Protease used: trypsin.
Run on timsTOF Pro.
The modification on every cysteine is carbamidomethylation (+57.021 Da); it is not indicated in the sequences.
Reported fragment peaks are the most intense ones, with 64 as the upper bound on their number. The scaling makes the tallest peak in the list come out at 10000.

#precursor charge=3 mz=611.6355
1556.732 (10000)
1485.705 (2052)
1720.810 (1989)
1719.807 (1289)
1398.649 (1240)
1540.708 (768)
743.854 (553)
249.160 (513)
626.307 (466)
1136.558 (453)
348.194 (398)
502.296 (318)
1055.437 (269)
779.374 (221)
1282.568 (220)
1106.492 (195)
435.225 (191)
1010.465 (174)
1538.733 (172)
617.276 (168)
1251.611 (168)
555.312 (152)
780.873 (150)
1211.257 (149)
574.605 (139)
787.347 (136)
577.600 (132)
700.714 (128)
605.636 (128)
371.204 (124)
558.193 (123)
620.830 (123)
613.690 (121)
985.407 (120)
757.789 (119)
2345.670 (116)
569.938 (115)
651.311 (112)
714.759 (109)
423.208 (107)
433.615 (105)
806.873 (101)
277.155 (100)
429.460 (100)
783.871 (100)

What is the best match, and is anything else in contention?
LYASFDSERFDLNQK, secure

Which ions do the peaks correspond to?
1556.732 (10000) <y13>
1485.705 (2052) <y12>
1720.810 (1989) <y14 13C>
1719.807 (1289) <y14>
1398.649 (1240) <y11>
1540.708 (768) <b13-H2O>
743.854 (553) <?>
249.160 (513) <a2>
626.307 (466) <y10^2>
1136.558 (453) <y9>
348.194 (398) <b3>
502.296 (318) <y4>
1055.437 (269) <?>
779.374 (221) <?>
1282.568 (220) <?>
1106.492 (195) <?>
435.225 (191) <b4>
1010.465 (174) <?>
1538.733 (172) <y13-H2O>
617.276 (168) <?>
1251.611 (168) <y10>
555.312 (152) <?>
780.873 (150) <?>
1211.257 (149) <?>
574.605 (139) <?>
787.347 (136) <?>
577.600 (132) <?>
700.714 (128) <?>
605.636 (128) <prec-H2O^3>
371.204 (124) <y3-H2O>
558.193 (123) <?>
620.830 (123) <?>
613.690 (121) <?>
985.407 (120) <?>
757.789 (119) <?>
2345.670 (116) <?>
569.938 (115) <?>
651.311 (112) <?>
714.759 (109) <?>
423.208 (107) <?>
433.615 (105) <?>
806.873 (101) <?>
277.155 (100) <b2>
429.460 (100) <?>
783.871 (100) <?>

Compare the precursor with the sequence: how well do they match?
Since the calculated m/z is 611.6320, the error works out to +5.8 ppm.

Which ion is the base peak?
m/z 1556.732: y13, the last 13 residues (ASFDSERFDLNQK), charge 1+.

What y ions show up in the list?
y4, y9, y10, y11, y12, y13 and y14.

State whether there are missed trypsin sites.
1, after R9.